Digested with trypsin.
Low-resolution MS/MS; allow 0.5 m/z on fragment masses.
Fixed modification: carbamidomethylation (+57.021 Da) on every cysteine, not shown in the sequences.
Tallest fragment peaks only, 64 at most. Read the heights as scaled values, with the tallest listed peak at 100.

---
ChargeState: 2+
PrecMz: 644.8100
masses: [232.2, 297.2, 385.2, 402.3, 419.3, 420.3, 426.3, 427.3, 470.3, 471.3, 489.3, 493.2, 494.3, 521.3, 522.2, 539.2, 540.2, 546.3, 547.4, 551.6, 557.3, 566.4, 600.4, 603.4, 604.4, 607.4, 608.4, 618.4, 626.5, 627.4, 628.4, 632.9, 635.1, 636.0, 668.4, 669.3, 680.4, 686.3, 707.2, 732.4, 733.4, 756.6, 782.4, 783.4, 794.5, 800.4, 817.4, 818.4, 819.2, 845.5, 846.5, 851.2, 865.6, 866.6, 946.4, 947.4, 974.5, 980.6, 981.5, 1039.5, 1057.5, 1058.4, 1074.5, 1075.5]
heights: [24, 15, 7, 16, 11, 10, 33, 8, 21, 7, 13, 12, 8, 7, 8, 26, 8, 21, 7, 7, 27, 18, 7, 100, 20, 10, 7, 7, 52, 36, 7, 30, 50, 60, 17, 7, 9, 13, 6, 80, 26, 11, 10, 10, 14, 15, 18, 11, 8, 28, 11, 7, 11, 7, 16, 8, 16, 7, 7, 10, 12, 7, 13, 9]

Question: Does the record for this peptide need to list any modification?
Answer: Modifications to report: none.

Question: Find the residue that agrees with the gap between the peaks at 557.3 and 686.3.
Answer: The interval measures 129.0 and matches glutamate (E), residue mass 129.0.

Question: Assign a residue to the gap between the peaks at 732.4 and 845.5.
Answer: The interval measures 113.1 and matches leucine or isoleucine (L/I), residue mass 113.1.

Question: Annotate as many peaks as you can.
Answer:
y2 +GR: 232.2
y4 +GI: 402.3
y5 +S: 489.3
y6 +G: 546.3
y7 +G: 603.4
y8 +E: 732.4
y9 +L: 845.5
y10 +E: 974.5
b5: 557.3
b6 +E: 686.3
b8 +GG: 800.4
b11 +SGI: 1057.5
y4-NH3: 385.2
b3-H2O: 297.2
b4-H2O: 426.3
b5-H2O: 539.2
b6-H2O: 668.4
b8-H2O: 782.4
b8-NH3: 783.4
b11-H2O: 1039.5
p-H2O++: 636.0
y6 M+1: 547.4
y7 M+1: 604.4
y8 M+1: 733.4
y9 M+1: 846.5
b11 M+1: 1058.4

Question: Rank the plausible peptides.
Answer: {"EGQELEGGSGIGR": "confident, 99%"}

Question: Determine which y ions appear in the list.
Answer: y2, y4, y5, y6, y7, y8, y9 and y10.